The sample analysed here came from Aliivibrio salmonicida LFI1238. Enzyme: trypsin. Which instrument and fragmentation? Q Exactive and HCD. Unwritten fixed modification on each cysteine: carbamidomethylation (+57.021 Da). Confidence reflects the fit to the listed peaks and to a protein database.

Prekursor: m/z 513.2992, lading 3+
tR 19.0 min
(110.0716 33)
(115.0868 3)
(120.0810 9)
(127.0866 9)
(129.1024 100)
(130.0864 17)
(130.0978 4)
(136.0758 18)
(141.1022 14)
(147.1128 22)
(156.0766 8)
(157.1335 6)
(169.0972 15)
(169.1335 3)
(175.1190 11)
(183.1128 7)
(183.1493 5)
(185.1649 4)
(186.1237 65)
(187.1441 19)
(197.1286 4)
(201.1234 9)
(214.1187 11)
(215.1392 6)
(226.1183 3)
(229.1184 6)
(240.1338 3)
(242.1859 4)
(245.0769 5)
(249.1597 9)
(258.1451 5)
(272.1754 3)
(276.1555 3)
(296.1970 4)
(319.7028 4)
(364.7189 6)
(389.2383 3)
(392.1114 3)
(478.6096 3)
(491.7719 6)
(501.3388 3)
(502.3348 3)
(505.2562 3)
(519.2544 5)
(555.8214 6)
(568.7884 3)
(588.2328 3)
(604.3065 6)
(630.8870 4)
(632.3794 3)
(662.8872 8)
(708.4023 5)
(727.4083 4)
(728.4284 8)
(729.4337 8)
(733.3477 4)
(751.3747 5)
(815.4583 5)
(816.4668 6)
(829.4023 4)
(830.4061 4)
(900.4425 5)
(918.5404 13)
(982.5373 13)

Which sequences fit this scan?
NVTLKPIHM(+15.99)VLEK, 99%

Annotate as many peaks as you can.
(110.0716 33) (imm(H))
(115.0868 3) (unknown)
(120.0810 9) (unknown)
(127.0866 9) (unknown)
(129.1024 100) (y1-H2O)
(130.0864 17) (y1-NH3)
(130.0978 4) (unknown)
(136.0758 18) (unknown)
(141.1022 14) (unknown)
(147.1128 22) (y1)
(156.0766 8) (unknown)
(157.1335 6) (unknown)
(169.0972 15) (unknown)
(169.1335 3) (unknown)
(175.1190 11) (unknown)
(183.1128 7) (unknown)
(183.1493 5) (unknown)
(185.1649 4) (unknown)
(186.1237 65) (a2)
(187.1441 19) (unknown)
(197.1286 4) (unknown)
(201.1234 9) (unknown)
(214.1187 11) (b2)
(215.1392 6) (unknown)
(226.1183 3) (unknown)
(229.1184 6) (unknown)
(240.1338 3) (unknown)
(242.1859 4) (unknown)
(245.0769 5) (unknown)
(249.1597 9) (unknown)
(258.1451 5) (y2-H2O)
(272.1754 3) (unknown)
(276.1555 3) (y2)
(296.1970 4) (unknown)
(319.7028 4) (unknown)
(364.7189 6) (unknown)
(389.2383 3) (y3)
(392.1114 3) (unknown)
(478.6096 3) (unknown)
(491.7719 6) (y8++)
(501.3388 3) (unknown)
(502.3348 3) (unknown)
(505.2562 3) (unknown)
(519.2544 5) (unknown)
(555.8214 6) (y9++)
(568.7884 3) (unknown)
(588.2328 3) (unknown)
(604.3065 6) (unknown)
(630.8870 4) (y11-CH4SO++)
(632.3794 3) (unknown)
(662.8872 8) (y11++)
(708.4023 5) (y6-CH4SO)
(727.4083 4) (unknown)
(728.4284 8) (unknown)
(729.4337 8) (unknown)
(733.3477 4) (unknown)
(751.3747 5) (unknown)
(815.4583 5) (unknown)
(816.4668 6) (unknown)
(829.4023 4) (unknown)
(830.4061 4) (unknown)
(900.4425 5) (unknown)
(918.5404 13) (y8-CH4SO)
(982.5373 13) (y8)

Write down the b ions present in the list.
b2.

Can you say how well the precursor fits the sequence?
We calculate m/z 513.2972, so the error is +3.9 ppm.